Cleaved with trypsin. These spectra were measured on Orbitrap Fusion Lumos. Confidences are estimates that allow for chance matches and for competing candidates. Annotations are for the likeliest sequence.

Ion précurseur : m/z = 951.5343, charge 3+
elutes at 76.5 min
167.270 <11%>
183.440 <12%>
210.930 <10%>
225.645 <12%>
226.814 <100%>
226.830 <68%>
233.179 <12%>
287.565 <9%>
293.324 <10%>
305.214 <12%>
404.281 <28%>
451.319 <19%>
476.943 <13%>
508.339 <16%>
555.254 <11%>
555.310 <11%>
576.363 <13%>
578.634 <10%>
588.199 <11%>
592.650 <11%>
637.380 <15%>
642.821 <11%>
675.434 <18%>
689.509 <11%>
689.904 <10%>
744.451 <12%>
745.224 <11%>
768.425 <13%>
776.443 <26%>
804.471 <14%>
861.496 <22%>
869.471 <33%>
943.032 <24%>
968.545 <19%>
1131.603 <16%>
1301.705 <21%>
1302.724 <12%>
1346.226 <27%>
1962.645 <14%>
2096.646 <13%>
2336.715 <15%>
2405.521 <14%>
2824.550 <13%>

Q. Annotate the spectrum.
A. 451.319 (y1 +K[TMTpro]) | 508.339 (y2 +G) | 637.380 (y3 +E) | 768.425 (y4 +M) | 869.471 (y5 +T) | 968.545 (y6 +V) | 1131.603 (y7 +Y) | 1301.705 (y9 +GI) | 404.281 (b1 +[TMTpro]-V) | 576.363 (b3 +TA) | 675.434 (b4 +V) | 804.471 (b5 +E) | 776.443 (b9++) | 861.496 (b11++ +GI) | 943.032 (b12++ +Y) | 305.214 (tag ion)

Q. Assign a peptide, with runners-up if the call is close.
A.
1) [TMTpro]-VTAVEAK[TMTpro]EDGIYVTMEGK[TMTpro] (0.99)

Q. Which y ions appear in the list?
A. y1, y2, y3, y4, y5, y6, y7 and y9.

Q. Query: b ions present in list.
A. b1, b3, b4, b5, b9, b11 and b12.